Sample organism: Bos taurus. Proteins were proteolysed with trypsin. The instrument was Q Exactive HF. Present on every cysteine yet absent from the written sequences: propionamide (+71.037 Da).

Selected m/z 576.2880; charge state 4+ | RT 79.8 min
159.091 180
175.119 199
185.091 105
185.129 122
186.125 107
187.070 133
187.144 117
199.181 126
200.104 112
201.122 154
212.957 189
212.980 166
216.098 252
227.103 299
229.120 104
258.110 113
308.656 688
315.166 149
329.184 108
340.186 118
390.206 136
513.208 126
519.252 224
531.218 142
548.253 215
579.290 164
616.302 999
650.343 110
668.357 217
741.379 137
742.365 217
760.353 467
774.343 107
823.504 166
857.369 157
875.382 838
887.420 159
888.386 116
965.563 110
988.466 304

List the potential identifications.
AGASFNPELLTNVLDGSPENTR [99%]

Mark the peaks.
  175.119 y1
  390.206 y3
  519.252 y4
  616.302 y5
  308.656 y5(2+)
  760.353 y7
  875.382 y8
  988.466 y9
  200.104 b3
  548.253 b6
  774.343 b8
  887.420 b9
  857.369 y8-18
  531.218 b6-17
  185.091 int(SP)
  201.122 int(LD-28)
  216.098 int(TN)
  227.103 int(PE)
  229.120 int(LD)
  315.166 int(TNV)
  329.184 int(LTN)
  340.186 int(PEL)
  668.357 int(PELLTN)

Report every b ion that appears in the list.
b3, b6, b8 and b9.